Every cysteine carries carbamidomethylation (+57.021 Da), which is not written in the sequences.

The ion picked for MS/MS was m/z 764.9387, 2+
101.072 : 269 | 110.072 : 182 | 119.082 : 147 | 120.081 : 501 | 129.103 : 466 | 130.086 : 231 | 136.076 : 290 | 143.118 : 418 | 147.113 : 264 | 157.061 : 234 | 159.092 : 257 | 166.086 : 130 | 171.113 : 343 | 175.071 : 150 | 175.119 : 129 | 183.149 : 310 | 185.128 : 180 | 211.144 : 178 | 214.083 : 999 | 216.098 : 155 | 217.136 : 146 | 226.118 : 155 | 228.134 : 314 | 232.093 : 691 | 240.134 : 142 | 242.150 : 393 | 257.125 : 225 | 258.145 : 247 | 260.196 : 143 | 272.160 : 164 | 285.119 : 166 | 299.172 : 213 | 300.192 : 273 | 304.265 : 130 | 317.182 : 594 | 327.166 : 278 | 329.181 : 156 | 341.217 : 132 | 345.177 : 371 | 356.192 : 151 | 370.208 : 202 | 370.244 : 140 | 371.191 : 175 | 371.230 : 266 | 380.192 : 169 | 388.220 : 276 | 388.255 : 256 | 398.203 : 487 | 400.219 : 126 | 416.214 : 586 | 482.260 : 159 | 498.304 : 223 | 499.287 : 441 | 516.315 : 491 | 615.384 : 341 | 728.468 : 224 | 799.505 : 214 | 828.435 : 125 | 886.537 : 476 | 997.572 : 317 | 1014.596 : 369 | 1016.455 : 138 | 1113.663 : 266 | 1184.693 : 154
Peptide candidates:
* SSGLAVQSALVQQLK [99%]
Molecular formula: C66H117N19O22
Intensity explained: 79%
Backbone bonds with an ion: 13 of 14
Observed mass: 1527.863 Da
Cleavage: one end was not made by the enzyme
Residues the ladder does not order: none
Fragment matches: {"147.113": "y1 +K", "260.196": "y2 +L", "388.255": "y3 +Q", "516.315": "y4 +Q", "615.384": "y5 +V", "728.468": "y6 +L", "799.505": "y7 +A", "886.537": "y8 +S", "1014.596": "y9 +Q", "1113.663": "y10 +V", "1184.693": "y11 +A", "175.071": "b2 +SS", "232.093": "b3 +G", "345.177": "b4 +L", "416.214": "b5 +A", "129.103": "y1-H2O", "130.086": "y1-NH3", "370.244": "y3-H2O", "371.230": "y3-NH3", "498.304": "y4-H2O", "499.287": "y4-NH3", "997.572": "y9-NH3", "157.061": "b2-H2O", "214.083": "b3-H2O", "327.166": "b4-H2O", "398.203": "b5-H2O", "317.182": "a4", "388.220": "a5", "143.118": "int(GL-CO)", "171.113": "int(GL)", "185.128": "int(LA)", "216.098": "int(QS)", "228.134": "int(VQ)", "240.134": "int(SGL-H2O)", "242.150": "int(QL)", "257.125": "int(QQ)", "258.145": "int(SGL)", "272.160": "int(SAL)", "299.172": "int(AVQ)", "329.181": "int(SGLA)", "341.217": "int(LVQ)", "356.192": "int(VQQ)", "370.208": "int(QQL)", "400.219": "int(QSAL)", "101.072": "imm(Q)"}

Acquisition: The origin of the sample is Macrostomum lignano. Experimental condition: strain: DV1. The peptides result from digestion with trypsin. The fragmentation method was HCD, and the measurements were made on Q Exactive.